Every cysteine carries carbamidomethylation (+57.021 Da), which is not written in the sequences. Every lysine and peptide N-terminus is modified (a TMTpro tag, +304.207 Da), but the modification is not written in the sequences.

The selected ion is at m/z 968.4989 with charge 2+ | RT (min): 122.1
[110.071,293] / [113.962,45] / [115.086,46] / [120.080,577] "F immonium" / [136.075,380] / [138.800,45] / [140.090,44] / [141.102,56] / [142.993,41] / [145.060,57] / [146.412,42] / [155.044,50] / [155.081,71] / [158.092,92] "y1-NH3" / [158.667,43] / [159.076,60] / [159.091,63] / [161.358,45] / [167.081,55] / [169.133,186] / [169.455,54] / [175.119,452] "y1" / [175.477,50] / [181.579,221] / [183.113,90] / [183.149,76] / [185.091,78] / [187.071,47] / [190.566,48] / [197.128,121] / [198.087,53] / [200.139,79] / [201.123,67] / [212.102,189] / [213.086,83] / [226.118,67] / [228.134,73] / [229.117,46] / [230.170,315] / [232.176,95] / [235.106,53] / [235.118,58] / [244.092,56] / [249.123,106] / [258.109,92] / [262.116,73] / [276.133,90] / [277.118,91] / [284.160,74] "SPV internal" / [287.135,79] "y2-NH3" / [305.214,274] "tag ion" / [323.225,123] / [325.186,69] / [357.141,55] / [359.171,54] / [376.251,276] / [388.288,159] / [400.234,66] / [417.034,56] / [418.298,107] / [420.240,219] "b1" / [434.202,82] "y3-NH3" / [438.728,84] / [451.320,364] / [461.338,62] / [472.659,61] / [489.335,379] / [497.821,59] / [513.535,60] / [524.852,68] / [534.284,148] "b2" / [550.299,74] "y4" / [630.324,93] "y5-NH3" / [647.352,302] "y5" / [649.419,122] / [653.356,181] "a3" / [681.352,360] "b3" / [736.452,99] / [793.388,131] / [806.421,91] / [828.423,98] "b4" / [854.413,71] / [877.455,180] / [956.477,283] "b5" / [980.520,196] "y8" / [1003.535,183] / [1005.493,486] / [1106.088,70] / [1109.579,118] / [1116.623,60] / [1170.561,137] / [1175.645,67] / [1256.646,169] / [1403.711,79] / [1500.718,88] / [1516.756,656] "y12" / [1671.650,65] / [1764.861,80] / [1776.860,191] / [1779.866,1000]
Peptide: DNFFQVFSPVFER, probability 99%
Modified residues: only the fixed ones
Formula: C86[13C]7H131N19[15N]2O24
Theoretical neutral mass: 1934.9851 Da
Share of listed intensity explained: 30%
Protein: DnaJ homolog subfamily C member 2 (Dnajc2, P54103)
Residues: 176-188
Order not fixed by the main ion series: V6-S8, V10-E12

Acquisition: The analysed material came from Mus musculus. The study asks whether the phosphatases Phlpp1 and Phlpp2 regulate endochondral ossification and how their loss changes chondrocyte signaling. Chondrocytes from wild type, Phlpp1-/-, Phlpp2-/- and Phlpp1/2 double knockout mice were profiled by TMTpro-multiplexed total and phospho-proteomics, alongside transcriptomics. Recorded for this sample: material: chondrocytes; extract: total protein (unenriched); fraction: 03. Proteins were proteolysed with trypsin. Measured on Orbitrap Fusion Lumos.